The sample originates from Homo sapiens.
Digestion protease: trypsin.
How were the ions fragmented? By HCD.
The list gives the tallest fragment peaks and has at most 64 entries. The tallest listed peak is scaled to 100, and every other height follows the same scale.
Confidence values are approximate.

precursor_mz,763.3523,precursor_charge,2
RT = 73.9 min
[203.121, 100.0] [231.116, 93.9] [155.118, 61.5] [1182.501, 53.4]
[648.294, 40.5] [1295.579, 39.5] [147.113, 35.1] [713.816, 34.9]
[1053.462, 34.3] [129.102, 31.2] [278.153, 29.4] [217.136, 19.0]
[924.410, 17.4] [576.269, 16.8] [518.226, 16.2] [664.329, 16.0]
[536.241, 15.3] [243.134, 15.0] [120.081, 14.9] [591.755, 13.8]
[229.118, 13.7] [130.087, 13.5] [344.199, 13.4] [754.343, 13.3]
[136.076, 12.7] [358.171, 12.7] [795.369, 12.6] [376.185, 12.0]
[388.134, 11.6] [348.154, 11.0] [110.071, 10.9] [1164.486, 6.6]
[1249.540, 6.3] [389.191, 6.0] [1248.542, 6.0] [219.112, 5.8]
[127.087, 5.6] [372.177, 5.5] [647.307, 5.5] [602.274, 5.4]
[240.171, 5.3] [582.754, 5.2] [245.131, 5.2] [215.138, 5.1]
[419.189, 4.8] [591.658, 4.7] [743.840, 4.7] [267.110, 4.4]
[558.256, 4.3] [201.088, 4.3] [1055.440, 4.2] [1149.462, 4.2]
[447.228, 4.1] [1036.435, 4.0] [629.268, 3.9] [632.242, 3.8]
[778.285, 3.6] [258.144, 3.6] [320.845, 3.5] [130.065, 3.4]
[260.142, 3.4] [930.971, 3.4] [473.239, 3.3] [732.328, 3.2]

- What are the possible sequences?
  VMIEEEMKEEMK
Probability: 99%

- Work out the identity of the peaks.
  147.11 → y1
278.15 → y2
536.24 → y4
664.33 → y5
795.37 → y6
924.41 → y7
1053.46 → y8
1182.50 → y9
591.76 → y9^2
1295.58 → y10
648.29 → y10^2
713.82 → y11^2
231.12 → b2
344.20 → b3
473.24 → b4
602.27 → b5
1248.54 → b10
129.10 → y1-18
130.09 → y1-17
260.14 → y2-18
389.19 → y3-18
518.23 → y4-18
647.31 → y5-17
1036.44 → y8-17
1164.49 → y9-18
582.75 → y9-18^2
203.12 → a2
754.34 → parent-18^2
215.14 → int IE-28
217.14 → int MI-28
243.13 → int IE
245.13 → int MI
258.14 → int KE
372.18 → int IEE
388.13 → int EEE
1249.54 → b10 isotope